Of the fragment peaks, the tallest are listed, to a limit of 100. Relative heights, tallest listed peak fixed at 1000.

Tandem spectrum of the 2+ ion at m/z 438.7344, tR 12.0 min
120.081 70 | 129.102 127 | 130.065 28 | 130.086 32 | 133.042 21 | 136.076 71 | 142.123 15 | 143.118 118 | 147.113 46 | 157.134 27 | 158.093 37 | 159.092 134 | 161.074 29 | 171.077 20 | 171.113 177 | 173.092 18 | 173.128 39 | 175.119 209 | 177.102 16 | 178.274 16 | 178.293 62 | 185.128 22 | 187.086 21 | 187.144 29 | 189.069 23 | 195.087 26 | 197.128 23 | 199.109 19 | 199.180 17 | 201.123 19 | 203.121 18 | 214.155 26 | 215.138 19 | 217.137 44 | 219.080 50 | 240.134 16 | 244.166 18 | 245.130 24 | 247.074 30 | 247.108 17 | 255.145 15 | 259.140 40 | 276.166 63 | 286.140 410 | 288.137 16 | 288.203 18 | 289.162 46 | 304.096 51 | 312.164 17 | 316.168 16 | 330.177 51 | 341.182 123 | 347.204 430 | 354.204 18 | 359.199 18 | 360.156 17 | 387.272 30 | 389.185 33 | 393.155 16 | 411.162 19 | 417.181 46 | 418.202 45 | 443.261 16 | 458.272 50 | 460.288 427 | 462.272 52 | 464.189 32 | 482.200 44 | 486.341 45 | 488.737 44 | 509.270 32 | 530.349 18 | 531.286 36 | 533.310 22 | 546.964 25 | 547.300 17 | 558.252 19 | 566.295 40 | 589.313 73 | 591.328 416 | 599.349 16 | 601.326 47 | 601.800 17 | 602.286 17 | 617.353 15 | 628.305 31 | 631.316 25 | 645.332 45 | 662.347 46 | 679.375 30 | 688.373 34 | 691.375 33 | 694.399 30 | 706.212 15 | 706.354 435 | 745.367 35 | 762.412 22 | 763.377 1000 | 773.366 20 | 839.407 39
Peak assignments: y1 +R at 175.119, y2 +T at 276.166, y3 +A at 347.204, y4 +I at 460.288, y5 +M at 591.328, y6 +D at 706.354, y7 +G at 763.377, b2 +LG at 171.113, b3 +D at 286.140, b4 +M at 417.181, y1-NH3 at 158.093, y2-NH3 at 259.140, y3-NH3 at 330.177, y4-NH3 at 443.261, y7-H2O at 745.367, a2 at 143.118, a4 at 389.185, IA-CO internal at 157.134, AT internal at 173.092, IA internal at 185.128, MI-CO internal at 217.137, DM-CO internal at 219.080, MI internal at 245.130, DM internal at 247.074, GDM internal at 304.096, MIA internal at 316.168, DMI internal at 360.156
Peptide call: LGDMIATR
Chance of being right: 99%
Theoretical neutral mass: 875.4535 Da | Error: +0.9 ppm | Explained intensity: 64% | Bonds covered: 7 of 7 | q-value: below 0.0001 | Taxon: Mus musculus | Observed mass: 875.454 Da | Residues whose order the peaks leave open: none

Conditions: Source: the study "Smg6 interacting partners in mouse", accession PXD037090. The sample was obtained from Mus musculus. Proteins were proteolysed with trypsin. The mass spectrometer used was LTQ Orbitrap Elite, with HCD as the fragmentation method.